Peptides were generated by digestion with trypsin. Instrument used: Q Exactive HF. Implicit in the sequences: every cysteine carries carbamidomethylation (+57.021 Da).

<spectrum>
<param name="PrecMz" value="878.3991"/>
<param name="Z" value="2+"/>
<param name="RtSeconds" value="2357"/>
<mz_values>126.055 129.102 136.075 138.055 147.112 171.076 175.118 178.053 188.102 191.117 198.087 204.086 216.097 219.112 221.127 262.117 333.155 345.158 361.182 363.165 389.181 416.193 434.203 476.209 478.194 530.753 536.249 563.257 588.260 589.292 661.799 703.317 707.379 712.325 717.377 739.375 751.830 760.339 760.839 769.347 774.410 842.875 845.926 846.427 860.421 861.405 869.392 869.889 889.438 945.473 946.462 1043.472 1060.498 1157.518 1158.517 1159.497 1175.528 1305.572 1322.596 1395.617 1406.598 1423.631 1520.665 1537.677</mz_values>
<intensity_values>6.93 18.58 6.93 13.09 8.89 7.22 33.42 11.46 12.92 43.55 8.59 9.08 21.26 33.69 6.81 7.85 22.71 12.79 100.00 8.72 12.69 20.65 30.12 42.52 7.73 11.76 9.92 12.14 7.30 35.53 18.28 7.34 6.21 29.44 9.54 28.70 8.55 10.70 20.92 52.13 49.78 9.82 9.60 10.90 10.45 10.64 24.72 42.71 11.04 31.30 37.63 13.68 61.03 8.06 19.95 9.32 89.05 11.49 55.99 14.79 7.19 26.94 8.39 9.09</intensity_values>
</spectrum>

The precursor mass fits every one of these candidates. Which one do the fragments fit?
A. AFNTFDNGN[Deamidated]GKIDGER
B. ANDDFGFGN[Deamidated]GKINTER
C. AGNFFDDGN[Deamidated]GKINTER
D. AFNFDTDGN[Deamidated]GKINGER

Answer: A

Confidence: 0.98
Ion assignments: 175.118 = y1 | 188.102 = internal-NT-CO | 191.117 = a2 | 198.087 = internal-NT-H2O | 216.097 = internal-NT | 219.112 = b2 | 262.117 = internal-FN | 333.155 = b3 | 345.158 = internal-FNT-H2O | 361.182 = y3 | 363.165 = internal-FNT | 416.193 = b4-H2O | 434.203 = b4 | 476.209 = y4 | 478.194 = internal-NTFD | 530.753 = y10++ | 563.257 = b5-H2O | 588.260 = y11++ | 589.292 = y5 | 661.799 = y12++ | 703.317 = y13-H2O++ | 712.325 = y13++ | 760.339 = y14-H2O++ | 760.839 = y14-NH3++ | 769.347 = y14++ | 774.410 = y7 | 842.875 = y15++ | 869.392 = precursor-H2O++ | 869.889 = precursor-NH3++ | 889.438 = y8 | 946.462 = y9 | 1043.472 = y10-NH3 | 1060.498 = y10 | 1157.518 = y11-H2O | 1175.528 = y11 | 1305.572 = y12-NH3 | 1322.596 = y12 | 1395.617 = b13 | 1406.598 = y13-NH3 | 1423.631 = y13 | 1520.665 = y14-NH3 | 1537.677 = y14